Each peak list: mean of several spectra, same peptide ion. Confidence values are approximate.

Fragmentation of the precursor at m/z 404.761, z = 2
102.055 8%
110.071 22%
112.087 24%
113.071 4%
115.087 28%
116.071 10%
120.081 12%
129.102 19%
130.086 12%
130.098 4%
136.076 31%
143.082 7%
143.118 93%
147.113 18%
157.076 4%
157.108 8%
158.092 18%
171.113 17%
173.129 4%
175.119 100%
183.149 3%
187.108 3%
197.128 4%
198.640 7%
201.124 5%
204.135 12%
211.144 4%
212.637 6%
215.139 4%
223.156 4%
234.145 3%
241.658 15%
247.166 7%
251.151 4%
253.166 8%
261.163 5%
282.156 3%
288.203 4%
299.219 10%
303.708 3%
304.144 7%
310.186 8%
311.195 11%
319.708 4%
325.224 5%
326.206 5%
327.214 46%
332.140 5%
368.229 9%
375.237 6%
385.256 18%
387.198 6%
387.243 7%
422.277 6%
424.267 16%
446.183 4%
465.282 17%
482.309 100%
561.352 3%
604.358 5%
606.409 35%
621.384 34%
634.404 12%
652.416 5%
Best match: GIRPPLR - very high
Mods: none
Elemental formula: C36H65N13O8
Intensity explained: 66%
Protein match: Right origin-binding protein (rob, P0ACI0)
Organism: Escherichia coli
Residues whose order the peaks leave open: G1-I2
Peak labels: y1 (175.119), y2 (288.203), y3 (385.256), y4 (482.309), y4^2 (241.658), y5^2 (319.708), b2 (171.113), b3 (327.214), b4 (424.267), b4^2 (212.637), b5^2 (261.163), b6 (634.404), y1-18 (157.108), y1-17 (158.092), y3-17 (368.229), y4-17 (465.282), y5-17 (621.384), y5-17^2 (311.195), b3-17 (310.186), a2 (143.118), a3 (299.219), a6 (606.409), int(PL-28) (183.149), int(PL) (211.144), R-17 immonium (112.087)

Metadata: The sample derives from Escherichia coli. Fragmentation type: HCD.